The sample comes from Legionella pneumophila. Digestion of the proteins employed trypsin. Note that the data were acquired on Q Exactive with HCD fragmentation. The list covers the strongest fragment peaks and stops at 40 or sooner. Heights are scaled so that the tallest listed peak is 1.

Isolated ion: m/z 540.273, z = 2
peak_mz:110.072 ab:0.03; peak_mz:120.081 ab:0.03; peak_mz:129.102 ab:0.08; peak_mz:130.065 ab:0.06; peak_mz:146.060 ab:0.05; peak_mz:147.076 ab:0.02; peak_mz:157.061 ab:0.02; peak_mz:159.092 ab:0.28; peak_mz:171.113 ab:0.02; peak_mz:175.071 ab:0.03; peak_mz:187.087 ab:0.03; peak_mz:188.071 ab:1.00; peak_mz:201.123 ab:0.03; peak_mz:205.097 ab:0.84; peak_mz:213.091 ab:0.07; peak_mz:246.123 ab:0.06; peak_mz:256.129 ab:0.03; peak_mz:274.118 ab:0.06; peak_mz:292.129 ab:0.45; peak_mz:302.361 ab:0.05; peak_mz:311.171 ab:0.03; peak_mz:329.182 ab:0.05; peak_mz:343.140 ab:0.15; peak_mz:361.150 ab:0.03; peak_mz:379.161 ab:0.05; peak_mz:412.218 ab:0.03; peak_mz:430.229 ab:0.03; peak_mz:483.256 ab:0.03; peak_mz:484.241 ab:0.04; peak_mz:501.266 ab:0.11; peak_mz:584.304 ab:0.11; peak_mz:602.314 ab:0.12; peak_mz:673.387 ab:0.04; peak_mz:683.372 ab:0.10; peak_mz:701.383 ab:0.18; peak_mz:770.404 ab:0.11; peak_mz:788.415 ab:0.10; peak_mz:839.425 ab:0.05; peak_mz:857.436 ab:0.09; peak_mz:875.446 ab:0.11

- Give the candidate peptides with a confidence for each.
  {"KAETATVSSW": "firm, 99%"}

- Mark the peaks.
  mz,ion
205.097,y1 +W
292.129,y2 +S
379.161,y3 +S
329.182,b3 +KAE
430.229,b4 +T
501.266,b5 +A
602.314,b6 +T
701.383,b7 +V
788.415,b8 +S
875.446,b9 +S
187.087,y1-H2O
274.118,y2-H2O
361.150,y3-H2O
311.171,b3-H2O
412.218,b4-H2O
483.256,b5-H2O
484.241,b5-NH3
584.304,b6-H2O
683.372,b7-H2O
770.404,b8-H2O
857.436,b9-H2O
673.387,a7
147.076,internal SS-CO
157.061,internal SS-H2O
175.071,internal SS
201.123,internal TV
159.092,W immonium

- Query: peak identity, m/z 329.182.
  m/z 329.182 is identified as b3, representing the first 3 residues (KAE), charge 1+.